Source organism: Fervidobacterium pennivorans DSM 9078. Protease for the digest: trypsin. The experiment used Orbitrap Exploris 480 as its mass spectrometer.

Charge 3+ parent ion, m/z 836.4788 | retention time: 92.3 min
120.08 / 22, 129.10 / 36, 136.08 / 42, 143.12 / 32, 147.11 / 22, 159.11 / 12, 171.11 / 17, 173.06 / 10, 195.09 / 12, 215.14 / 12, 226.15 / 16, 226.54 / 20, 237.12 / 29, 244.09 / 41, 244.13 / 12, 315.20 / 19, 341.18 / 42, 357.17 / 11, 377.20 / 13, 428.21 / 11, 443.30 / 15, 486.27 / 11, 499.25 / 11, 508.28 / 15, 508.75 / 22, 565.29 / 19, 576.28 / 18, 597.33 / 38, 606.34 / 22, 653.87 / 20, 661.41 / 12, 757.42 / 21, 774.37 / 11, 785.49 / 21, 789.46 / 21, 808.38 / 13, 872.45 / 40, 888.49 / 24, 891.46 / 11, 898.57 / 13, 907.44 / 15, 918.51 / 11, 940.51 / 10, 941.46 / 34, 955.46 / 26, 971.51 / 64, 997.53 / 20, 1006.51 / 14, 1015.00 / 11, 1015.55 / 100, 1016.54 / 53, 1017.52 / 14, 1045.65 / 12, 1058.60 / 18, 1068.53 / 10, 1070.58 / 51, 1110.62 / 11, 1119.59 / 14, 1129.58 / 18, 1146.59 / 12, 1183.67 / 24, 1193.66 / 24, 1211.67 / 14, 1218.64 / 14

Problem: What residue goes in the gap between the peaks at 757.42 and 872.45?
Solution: Spacing 115.03 -> aspartate (D), residue mass 115.03.

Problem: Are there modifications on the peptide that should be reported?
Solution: No modification to report.

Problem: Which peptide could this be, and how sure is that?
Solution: DGALAAAKELGITLLVVDAQDKPAK - fairly high

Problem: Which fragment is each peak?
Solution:
* 129.10 = y1-18
* 147.11 = y1
* 173.06 = b2
* 244.09 = b3
* 315.20 = y3
* 341.18 = b8-17(2+)
* 357.17 = b4
* 428.21 = b5
* 443.30 = y4
* 499.25 = b6
* 597.33 = b13-18(2+)
* 606.34 = b13(2+)
* 653.87 = b14-18(2+)
* 757.42 = y7
* 872.45 = y8
* 940.51 = b10
* 971.51 = y9
* 997.53 = b11
* 1070.58 = y10
* 1110.62 = b12
* 1183.67 = y11
* 1193.66 = b13-18
* 1211.67 = b13

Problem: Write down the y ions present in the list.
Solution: y1, y3, y4, y7, y8, y9, y10 and y11.

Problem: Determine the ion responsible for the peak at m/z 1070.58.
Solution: Ion: y10. m/z: 1070.58. Corresponds to the last 10 residues (VVDAQDKPAK), charge 1+.

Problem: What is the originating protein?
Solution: Monosaccharide ABC transporter substrate-binding protein, CUT2 family (Ferpe_0154, H9U9W4), residues 39 to 63.

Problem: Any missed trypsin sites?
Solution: Total missed: 1 (after K8).